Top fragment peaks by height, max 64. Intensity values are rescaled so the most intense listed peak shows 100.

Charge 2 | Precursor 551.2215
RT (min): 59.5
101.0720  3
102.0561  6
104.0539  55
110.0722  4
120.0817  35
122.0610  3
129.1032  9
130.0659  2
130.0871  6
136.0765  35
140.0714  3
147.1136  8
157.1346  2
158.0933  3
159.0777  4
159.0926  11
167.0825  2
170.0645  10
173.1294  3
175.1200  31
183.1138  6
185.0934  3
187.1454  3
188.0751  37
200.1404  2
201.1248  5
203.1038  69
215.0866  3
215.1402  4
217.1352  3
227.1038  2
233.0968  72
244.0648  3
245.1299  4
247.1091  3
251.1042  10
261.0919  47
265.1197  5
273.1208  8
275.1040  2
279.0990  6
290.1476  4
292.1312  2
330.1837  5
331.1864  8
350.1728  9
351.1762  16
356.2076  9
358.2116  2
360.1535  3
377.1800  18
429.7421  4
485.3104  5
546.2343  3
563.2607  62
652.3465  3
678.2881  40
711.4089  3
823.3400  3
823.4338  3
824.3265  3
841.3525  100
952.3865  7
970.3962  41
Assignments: y1 +R 175.1200, y2 +D 290.1476, y3 +S 377.1800, y4 +W 563.2607, y5 +D 678.2881, y6 +Y 841.3525, y7 +Q[Deamidated] 970.3962, b2 +MQ[Deamidated] 261.0919, y1-NH3 158.0933, y2-NH3 273.1208, y3-NH3 360.1535, y4-NH3 546.2343, y6-H2O 823.3400, y6-NH3 824.3265, y7-H2O 952.3865, b2-NH3 244.0648, a2 233.0968, int. YD-CO 251.1042, int. YD 279.0990, imm M 104.0539, imm Y 136.0765, imm W 159.0926
Top hit: MQ[Deamidated]YDWSDR
Est. probability: 99%
Alternatives: -
PTMs: deamidation on Q2; Molecular formula: C47H64N12O17S; Calculated mass: 1100.4233 Da; Matched intensity: 64%; Bond coverage: 7 of 7; Source protein: Periplakin (PPL, O60437); Location: 237-244; Protein's organism: Homo sapiens; Measured neutral mass: 1100.428 Da

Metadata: Origin (species): Homo sapiens. Saliva proteomes were collected with cotton swabs from healthy donors at waking and after breakfast and tooth brushing. Single-run and basic reversed-phase fractionated measurements quantify human and bacterial proteins. The design supports comparing the waking state with the post-prandial state. Sample details: material: saliva; clinical group: healthy; fraction: 1. Digestion: trypsin. The method of fragmentation was HCD.